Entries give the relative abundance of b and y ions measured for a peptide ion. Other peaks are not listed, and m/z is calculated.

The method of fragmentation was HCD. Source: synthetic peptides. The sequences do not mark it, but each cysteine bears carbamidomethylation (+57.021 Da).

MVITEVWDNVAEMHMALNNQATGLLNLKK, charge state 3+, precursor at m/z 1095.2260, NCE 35
1765.974 : 11% y16
1628.915 : 15% y15
1497.875 : 16% y14
1470.739 : 11% y26++
1426.838 : 15% y13
1355.694 : 15% y24++
1306.160 : 40% y23++
1213.120 : 16% y22++
1155.606 : 12% y21++
1049.051 : 11% y19++
1013.532 : 7% y18++
957.609 : 12% y9
886.572 : 20% y8
785.524 : 13% y7
615.419 : 17% y5
574.291 : 14% b5
502.335 : 17% y4
445.248 : 14% b4
388.292 : 10% y3
344.200 : 21% b3
275.208 : 16% y2
231.116 : 100% b2
147.113 : 10% y1

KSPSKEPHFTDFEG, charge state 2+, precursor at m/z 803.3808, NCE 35
1390.627 : 24% y12
1293.575 : 20% y11
1206.543 : 10% y10
949.405 : 100% y8
891.468 : 21% b8
852.352 : 32% y7
739.333 : 24% y13++
701.344 : 14% b12++
695.817 : 48% y12++
657.357 : 13% b6
627.809 : 40% b11++
570.296 : 16% b10++
528.314 : 13% b5
446.238 : 9% b8++
400.219 : 18% b4
352.150 : 20% y3
313.187 : 59% b3
216.134 : 87% b2
205.082 : 16% y2

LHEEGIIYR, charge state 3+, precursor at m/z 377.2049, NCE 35
679.341 : 6% b6
621.372 : 2% y5
566.257 : 29% b5
564.350 : 3% y4
509.235 : 5% b4
451.266 : 95% y3
380.193 : 21% b3
338.182 : 100% y2
255.121 : 1% b4++
251.150 : 56% b2
226.137 : 3% y3++
175.119 : 55% y1

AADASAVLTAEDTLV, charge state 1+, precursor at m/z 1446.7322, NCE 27
1329.653 : 9% b14
1216.569 : 24% b13
1115.521 : 12% b12
1000.495 : 23% b11
871.452 : 20% b10
861.456 : 9% y8
800.415 : 44% b9
748.372 : 6% y7
699.367 : 68% b8
586.283 : 100% b7
487.215 : 46% b6
416.178 : 12% b5
329.146 : 7% b4
258.108 : 6% b3

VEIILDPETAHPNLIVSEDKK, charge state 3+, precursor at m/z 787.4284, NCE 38
1677.881 : 2% y15
1451.785 : 2% y13
1350.738 : 1% y12
1279.700 : 4% y11
1142.642 : 27% y10
1045.589 : 3% y9
1010.042 : 1% y18++
931.546 : 1% y8
896.957 : 1% y16++
839.444 : 11% y15++
818.462 : 3% y7
726.396 : 2% y13++
705.378 : 9% y6
640.354 : 2% y11++
606.309 : 12% y5
571.824 : 1% y10++
519.277 : 3% y4
455.286 : 4% b4
390.235 : 5% y3
342.202 : 32% b3
275.208 : 16% y2
229.118 : 100% b2
147.113 : 8% y1

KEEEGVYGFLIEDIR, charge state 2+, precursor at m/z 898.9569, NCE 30
1539.769 : 1% y13
1509.711 : 1% b13
1410.726 : 4% y12
1394.684 : 1% b12
1281.684 : 19% y11
1265.641 : 3% b11
1224.662 : 7% y10
1152.557 : 5% b10
1125.594 : 47% y9
1039.473 : 5% b9
962.531 : 38% y8
905.509 : 8% y7
892.405 : 3% b8
835.383 : 13% b7
834.909 : 1% y14++
770.388 : 1% y13++
758.441 : 12% y6
672.320 : 23% b6
645.357 : 10% y5
573.251 : 4% b5
532.273 : 10% y4
516.230 : 11% b4
403.230 : 8% y3
387.187 : 11% b3
288.203 : 100% y2
258.145 : 9% b2
175.119 : 10% y1

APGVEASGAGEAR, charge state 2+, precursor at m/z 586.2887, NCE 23
1100.533 : 1% y12
1003.480 : 16% y11
997.458 : 1% b12
946.459 : 4% y10
926.421 : 5% b11
847.390 : 42% y9
797.379 : 1% b10
740.357 : 2% b9
718.348 : 25% y8
669.320 : 1% b8
647.311 : 23% y7
612.299 : 6% b7
560.279 : 17% y6
550.770 : 100% y12++
525.267 : 10% b6
503.257 : 3% y5
502.244 : 3% y11++
473.733 : 1% y10++
454.230 : 19% b5
432.220 : 6% y4
424.199 : 1% y9++
375.199 : 1% y3
359.678 : 1% y8++
325.187 : 35% b4
246.156 : 15% y2
226.119 : 9% b3
175.119 : 2% y1
169.097 : 11% b2

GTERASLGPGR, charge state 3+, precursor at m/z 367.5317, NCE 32
772.395 : 4% b8
715.373 : 3% b7
657.368 : 8% y7
602.289 : 34% b6
586.331 : 8% y6
522.283 : 2% y10++
515.257 : 6% b5
499.299 : 15% y5
471.759 : 53% y9++
444.220 : 15% b4
407.238 : 13% y8++
386.215 : 100% y4
329.193 : 57% y3
329.188 : 57% y7++
301.648 : 1% b6++
293.669 : 1% y6++
250.153 : 1% y5++
232.140 : 31% y2
222.614 : 1% b4++
193.611 : 8% y4++
175.119 : 23% y1
165.100 : 30% y3++
159.076 : 7% b2

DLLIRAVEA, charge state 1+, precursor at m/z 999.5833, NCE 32
910.536 : 30% b8
884.556 : 100% y8
781.493 : 8% b7
771.472 : 5% y7
658.388 : 6% y6
611.388 : 21% b5
545.304 : 5% y5
455.286 : 13% b4
342.202 : 38% b3
229.118 : 23% b2

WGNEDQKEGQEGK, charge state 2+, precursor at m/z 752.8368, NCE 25
1318.587 : 6% y12
1301.539 : 35% b11
1261.566 : 7% y11
1172.497 : 19% b10
1147.523 : 19% y10
1018.480 : 41% y9
987.417 : 37% b8
903.453 : 71% y8
858.374 : 24% b7
775.394 : 29% y7
730.279 : 7% b6
679.784 : 9% b12++
659.797 : 100% y12++
651.273 : 7% b11++
647.299 : 54% y6
631.286 : 76% y11++
602.221 : 69% b5
518.257 : 61% y5
487.194 : 21% b4
358.151 : 15% b3
333.177 : 31% y3
244.108 : 5% b2
204.134 : 69% y2
147.113 : 7% y1

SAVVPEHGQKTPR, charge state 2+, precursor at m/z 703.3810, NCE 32
1247.686 : 1% y11
1148.617 : 6% y10
1049.549 : 100% y9
952.496 : 4% y8
823.453 : 9% y7
686.394 : 11% y6
624.346 : 4% y11++
574.812 : 20% y10++
525.278 : 75% y9++
501.314 : 1% y4
476.752 : 2% y8++
412.230 : 14% y7++
373.219 : 3% y3
357.213 : 10% b4
272.172 : 5% y2
258.145 : 72% b3
175.119 : 1% y1
159.076 : 10% b2

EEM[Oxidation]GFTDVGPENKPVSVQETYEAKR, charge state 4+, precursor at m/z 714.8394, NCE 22
1024.506 : 2% y8
1016.029 : 1% y18++
966.495 : 8% y17++
937.984 : 4% y16++
896.447 : 2% y7
866.755 : 13% y23+++
826.292 : 1% b7
824.936 : 1% y14++
817.743 : 49% y22+++
798.736 : 14% y21+++
767.915 : 1% y13++
767.405 : 3% y6
749.713 : 100% y20+++
716.031 : 46% y19+++
703.867 : 10% y12++
677.688 : 24% y18+++
666.357 : 3% y5
644.666 : 52% y17+++
625.658 : 9% y16+++
610.218 : 2% b5
605.807 : 1% y10++
593.307 : 1% y15+++
562.291 : 1% y9++
550.293 : 2% y14+++
512.757 : 2% y8++
503.294 : 1% y4
469.581 : 1% y12+++
463.149 : 1% b4
406.128 : 4% b3
384.206 : 1% y6++
374.251 : 1% y3
259.092 : 7% b2
175.119 : 1% y1

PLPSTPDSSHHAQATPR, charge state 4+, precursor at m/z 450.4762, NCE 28
917.470 : 2% y8
794.877 : 2% y15++
780.411 : 18% y7
746.350 : 28% y14++
702.834 : 21% y13++
652.311 : 100% y12++
643.352 : 24% y6
603.784 : 34% y11++
572.315 : 13% y5
567.948 : 1% y16+++
546.271 : 38% y10++
530.254 : 40% y15+++
502.755 : 9% y9++
496.277 : 6% b5
468.892 : 6% y13+++
459.239 : 11% y8++
444.257 : 10% y4
435.209 : 44% y12+++
395.229 : 6% b4
390.709 : 14% y7++
373.219 : 4% y3
364.516 : 4% y10+++
308.197 : 1% b3
272.172 : 8% y2
211.144 : 31% b2
175.119 : 3% y1